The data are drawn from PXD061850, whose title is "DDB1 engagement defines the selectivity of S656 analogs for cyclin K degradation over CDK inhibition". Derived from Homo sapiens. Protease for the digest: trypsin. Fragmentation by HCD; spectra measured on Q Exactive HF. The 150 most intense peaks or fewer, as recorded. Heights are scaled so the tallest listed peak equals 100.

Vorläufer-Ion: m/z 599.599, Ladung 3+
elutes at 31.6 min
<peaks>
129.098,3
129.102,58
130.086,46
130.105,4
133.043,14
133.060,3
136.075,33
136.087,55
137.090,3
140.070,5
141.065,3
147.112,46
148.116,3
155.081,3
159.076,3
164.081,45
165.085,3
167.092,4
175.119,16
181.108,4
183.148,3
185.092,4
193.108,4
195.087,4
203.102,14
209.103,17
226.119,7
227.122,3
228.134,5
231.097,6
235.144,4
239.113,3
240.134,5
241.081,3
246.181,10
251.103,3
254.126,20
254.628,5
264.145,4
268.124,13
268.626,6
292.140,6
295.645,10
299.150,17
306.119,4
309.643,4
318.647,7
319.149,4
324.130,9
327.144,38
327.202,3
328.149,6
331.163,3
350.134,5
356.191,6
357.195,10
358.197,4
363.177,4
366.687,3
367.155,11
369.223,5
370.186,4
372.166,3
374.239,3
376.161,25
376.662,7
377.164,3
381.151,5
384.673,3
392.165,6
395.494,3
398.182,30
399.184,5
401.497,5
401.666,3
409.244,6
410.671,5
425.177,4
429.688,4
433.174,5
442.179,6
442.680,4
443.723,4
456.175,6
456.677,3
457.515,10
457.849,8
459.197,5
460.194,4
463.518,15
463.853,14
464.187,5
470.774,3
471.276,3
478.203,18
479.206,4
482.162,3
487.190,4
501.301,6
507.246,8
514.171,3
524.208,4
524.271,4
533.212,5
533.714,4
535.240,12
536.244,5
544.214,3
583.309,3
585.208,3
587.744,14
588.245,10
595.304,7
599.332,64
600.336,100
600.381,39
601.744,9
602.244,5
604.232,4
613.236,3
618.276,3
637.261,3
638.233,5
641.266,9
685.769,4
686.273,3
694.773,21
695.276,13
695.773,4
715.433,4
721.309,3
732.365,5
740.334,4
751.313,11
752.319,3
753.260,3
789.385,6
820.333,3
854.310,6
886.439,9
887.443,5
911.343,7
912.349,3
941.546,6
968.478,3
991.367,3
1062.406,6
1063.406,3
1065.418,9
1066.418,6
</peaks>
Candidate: (+26)-HYAHTDC(cam)PGHADYVK - fairly high, 90%
Monoisotopic mass: 1795.7737 Da | Intensity explained: 60% | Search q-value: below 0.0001 | Species: Homo sapiens
Peak annotations:
- 147.112: y1
- 246.181: y2
- 409.244: y3
- 524.271: y4
- 595.304: y5
- 732.365: y6
- 366.687: y6^2
- 789.385: y7
- 886.439: y8
- 443.723: y8^2
- 164.081: b1
- 327.144: b2
- 398.182: b3
- 535.240: b4
- 268.124: b4^2
- 318.647: b5^2
- 751.313: b6
- 376.161: b6^2
- 911.343: b7
- 456.175: b7^2
- 1065.418: b9
- 533.212: b9^2
- 601.744: b10^2
- 637.261: b11^2
- 694.773: b12^2
- 129.102: y1-H2O
- 130.086: y1-NH3
- 507.246: y4-NH3
- 254.126: y4-NH3^2
- 618.276: b5-H2O
- 309.643: b5-H2O^2
- 367.155: b6-H2O^2
- 524.208: b9-H2O^2
- 685.769: b12-H2O^2
- 136.087: a1
- 299.150: a2
- 370.186: a3
- 155.081: internal PG
- 167.092: internal GH-CO
- 181.108: internal AH-CO
- 195.087: internal GH
- 209.103: internal AH
- 239.113: internal HT
- 292.140: internal PGH
- 324.130: internal HAD
- 350.134: internal ADY
- 363.177: internal PGHA
- 372.166: internal YAH
- 381.151: internal GHAD
- 425.177: internal AHTD
- 478.203: internal PGHAD
- 487.190: internal HADY
- 514.171: internal HTDC(cam)
- 641.266: internal PGHADY
- 133.043: immonium C(cam)
- 136.075: immonium Y
- 130.105: y1-H2O 13C
- 137.090: a1 13C
- 148.116: y1 13C
- 165.085: b1 13C
- 254.628: y4-NH3^2 13C
- 268.626: b4^2 13C
- 319.149: b5^2 13C
- 328.149: b2 13C
- 376.662: b6^2 13C
- 377.164: b6^2 13C2
- 399.184: b3 13C
- 456.677: b7^2 13C
- 479.206: internal PGHAD 13C
- 533.714: b9^2 13C
- 536.244: b4 13C
- 602.244: b10^2 13C
- 686.273: b12-H2O^2 13C
- 695.276: b12^2 13C
- 695.773: b12^2 13C2
- 752.319: b6 13C
- 887.443: y8 13C
- 912.349: b7 13C
- 1066.418: b9 13C